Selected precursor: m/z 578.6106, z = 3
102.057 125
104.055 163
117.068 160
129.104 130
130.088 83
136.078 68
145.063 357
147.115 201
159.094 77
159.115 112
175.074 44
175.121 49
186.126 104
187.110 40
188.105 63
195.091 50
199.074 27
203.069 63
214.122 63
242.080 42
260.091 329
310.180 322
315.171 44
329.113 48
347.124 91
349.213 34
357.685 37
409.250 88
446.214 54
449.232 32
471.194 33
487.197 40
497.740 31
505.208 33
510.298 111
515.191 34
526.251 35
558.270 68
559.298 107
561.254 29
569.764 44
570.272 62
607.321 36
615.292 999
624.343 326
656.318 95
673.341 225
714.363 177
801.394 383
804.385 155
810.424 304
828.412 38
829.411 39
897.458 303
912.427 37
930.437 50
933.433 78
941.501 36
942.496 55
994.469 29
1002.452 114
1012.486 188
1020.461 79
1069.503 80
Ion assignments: {"y6": 615.292, "y8": 801.394, "b6": 673.341, "y7": 714.363, "imm M": 104.055, "b7": 804.385, "imm E": 102.057, "b9-H2O": 1002.452, "b5": 559.298, "b2": 186.126, "b6-NH3": 656.318, "b9": 1020.461, "b8": 933.433, "y5": 558.270, "b4": 446.214, "y9": 930.437, "y1": 175.121, "b3": 315.171, "y9-H2O": 912.427, "y7²⁺": 357.685}
Assignment: KGEMINMESVGN(-nh3)GQTR (0.50); alternatively KGEMINMESVGNGQ(-nh3)TR (0.20)
Too few site-determining ions to place the modification firmly.
Observed mass: 1732.810 Da

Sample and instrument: Experimental condition: material: bacterial cells; medium: meat simulation medium; time: exponential growth phase. The enzyme used for digestion was trypsin. Precursors were fragmented using HCD; instrument: Q Exactive HF-X.